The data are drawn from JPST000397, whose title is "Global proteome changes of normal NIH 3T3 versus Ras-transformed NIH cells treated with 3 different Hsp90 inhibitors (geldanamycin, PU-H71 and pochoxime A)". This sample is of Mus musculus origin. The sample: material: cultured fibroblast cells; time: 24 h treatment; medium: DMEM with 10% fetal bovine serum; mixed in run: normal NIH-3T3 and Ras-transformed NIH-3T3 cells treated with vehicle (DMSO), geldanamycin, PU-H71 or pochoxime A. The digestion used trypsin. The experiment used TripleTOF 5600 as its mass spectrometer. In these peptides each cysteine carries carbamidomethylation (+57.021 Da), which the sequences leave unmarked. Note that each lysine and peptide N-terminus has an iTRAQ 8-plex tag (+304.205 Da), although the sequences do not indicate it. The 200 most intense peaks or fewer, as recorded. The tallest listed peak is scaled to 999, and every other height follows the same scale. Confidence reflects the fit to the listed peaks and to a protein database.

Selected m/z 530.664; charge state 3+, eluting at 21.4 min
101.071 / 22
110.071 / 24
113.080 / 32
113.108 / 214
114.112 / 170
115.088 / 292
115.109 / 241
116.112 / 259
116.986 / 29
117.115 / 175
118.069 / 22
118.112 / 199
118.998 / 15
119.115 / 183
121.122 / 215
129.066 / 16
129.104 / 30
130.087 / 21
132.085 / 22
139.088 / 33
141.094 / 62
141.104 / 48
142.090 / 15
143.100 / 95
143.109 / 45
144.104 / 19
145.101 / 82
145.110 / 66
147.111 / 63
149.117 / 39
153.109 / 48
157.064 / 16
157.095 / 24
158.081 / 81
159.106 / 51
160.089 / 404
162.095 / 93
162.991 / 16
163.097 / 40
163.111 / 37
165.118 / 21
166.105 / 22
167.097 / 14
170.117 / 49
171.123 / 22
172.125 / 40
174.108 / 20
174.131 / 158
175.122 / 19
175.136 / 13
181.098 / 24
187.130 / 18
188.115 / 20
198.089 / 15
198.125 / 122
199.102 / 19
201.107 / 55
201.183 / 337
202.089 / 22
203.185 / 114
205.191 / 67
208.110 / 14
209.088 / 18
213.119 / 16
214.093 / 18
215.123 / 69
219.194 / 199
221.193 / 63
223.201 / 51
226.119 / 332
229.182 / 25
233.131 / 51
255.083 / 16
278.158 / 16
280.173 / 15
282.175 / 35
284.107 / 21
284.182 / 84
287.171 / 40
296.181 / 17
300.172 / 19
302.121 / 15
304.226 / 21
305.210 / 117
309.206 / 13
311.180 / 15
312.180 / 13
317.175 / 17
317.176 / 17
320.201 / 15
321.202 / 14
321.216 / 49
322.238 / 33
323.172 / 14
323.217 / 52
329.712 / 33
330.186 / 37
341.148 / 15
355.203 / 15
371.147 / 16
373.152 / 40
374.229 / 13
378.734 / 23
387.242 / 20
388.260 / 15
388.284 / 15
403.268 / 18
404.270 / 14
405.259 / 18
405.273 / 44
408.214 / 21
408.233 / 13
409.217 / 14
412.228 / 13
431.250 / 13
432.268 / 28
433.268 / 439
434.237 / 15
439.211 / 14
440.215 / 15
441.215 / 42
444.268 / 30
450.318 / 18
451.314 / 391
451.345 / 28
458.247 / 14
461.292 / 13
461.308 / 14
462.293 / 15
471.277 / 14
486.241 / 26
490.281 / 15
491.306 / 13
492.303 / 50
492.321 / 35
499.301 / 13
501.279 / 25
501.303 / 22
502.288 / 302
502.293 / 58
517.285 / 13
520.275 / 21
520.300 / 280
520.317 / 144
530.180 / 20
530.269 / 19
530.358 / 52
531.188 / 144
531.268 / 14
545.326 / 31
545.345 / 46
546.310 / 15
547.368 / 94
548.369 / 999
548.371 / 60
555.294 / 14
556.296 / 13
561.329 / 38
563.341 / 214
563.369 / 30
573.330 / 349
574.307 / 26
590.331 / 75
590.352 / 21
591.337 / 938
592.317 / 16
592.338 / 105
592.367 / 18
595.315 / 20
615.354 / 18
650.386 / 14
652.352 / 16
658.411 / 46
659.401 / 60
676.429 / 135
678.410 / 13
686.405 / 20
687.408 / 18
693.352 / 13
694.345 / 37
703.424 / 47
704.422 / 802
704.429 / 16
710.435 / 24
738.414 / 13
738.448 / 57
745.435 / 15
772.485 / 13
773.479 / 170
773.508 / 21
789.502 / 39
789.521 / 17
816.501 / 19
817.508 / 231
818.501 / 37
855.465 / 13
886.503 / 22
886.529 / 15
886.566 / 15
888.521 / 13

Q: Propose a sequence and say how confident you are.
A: QSAILPQPK (prob. 99%)

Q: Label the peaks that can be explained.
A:
y1 451.31
y2 548.37
y3 676.43
y4 773.48
y4++ 387.24
y5 886.57
b1 433.27
b2 520.30
b3 591.34
b4 704.42
b5 817.51
y2-H2O 530.36
y3-H2O 658.41
y3-NH3 659.40
y4-NH3++ 378.73
b2-H2O 502.29
b3-H2O 573.33
b3-NH3 574.31
b4-H2O 686.41
a1 405.27
a2 492.30
a3 563.34
PQ internal 226.12
PQP internal 323.17
imm. Q 101.07
whole tag 305.21
reporter 113.11
reporter 114.11
reporter 115.11
reporter 116.11
reporter 117.12
reporter 118.11
reporter 119.12
reporter 121.12
b3 isotope 592.34
b4-H2O isotope 687.41

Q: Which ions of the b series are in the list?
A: b1, b2, b3, b4 and b5.

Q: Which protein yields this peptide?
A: Protein SET (Set, Q9EQU5), residues 6 to 14; number of other genes with the same peptide: 1.

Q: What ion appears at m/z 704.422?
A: The ion b4 accounts for m/z 704.422: the first 4 residues (QSAI), charge 1+.

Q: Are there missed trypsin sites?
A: The peptide contains none.